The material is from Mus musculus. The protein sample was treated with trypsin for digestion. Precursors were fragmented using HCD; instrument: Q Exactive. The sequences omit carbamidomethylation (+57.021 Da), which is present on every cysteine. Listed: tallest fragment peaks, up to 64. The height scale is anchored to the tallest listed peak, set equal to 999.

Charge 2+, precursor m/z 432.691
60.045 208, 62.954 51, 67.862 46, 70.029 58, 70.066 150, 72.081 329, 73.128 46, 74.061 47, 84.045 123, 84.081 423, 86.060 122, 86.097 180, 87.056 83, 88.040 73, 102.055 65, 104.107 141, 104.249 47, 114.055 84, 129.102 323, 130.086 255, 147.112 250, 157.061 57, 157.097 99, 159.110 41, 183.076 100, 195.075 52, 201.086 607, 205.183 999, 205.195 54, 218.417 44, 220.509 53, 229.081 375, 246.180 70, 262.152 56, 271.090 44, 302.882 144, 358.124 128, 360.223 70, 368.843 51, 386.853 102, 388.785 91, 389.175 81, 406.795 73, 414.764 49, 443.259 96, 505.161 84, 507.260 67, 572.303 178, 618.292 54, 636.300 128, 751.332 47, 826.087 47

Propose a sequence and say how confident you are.
[Delta:H(2)C(2)]-SDEM[Oxidation]NVK [85%]

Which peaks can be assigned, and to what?
60.045  S immonium
72.081  V immonium
84.045  E-H2O immonium
84.081  K-NH3 immonium
86.060  a1
87.056  N immonium
88.040  D immonium
102.055  E immonium
114.055  b1
129.102  y1-H2O
130.086  y1-NH3
147.112  y1
201.086  a2
229.081  b2
246.180  y2
358.124  b3
360.223  y3
443.259  y4-CH4SO
505.161  b4
507.260  y4
572.303  y5-CH4SO
618.292  y5-H2O
636.300  y5
751.332  y6

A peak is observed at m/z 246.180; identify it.
The ion observed at m/z 246.180 is y2. It represents the last 2 residues (VK), charge 1+.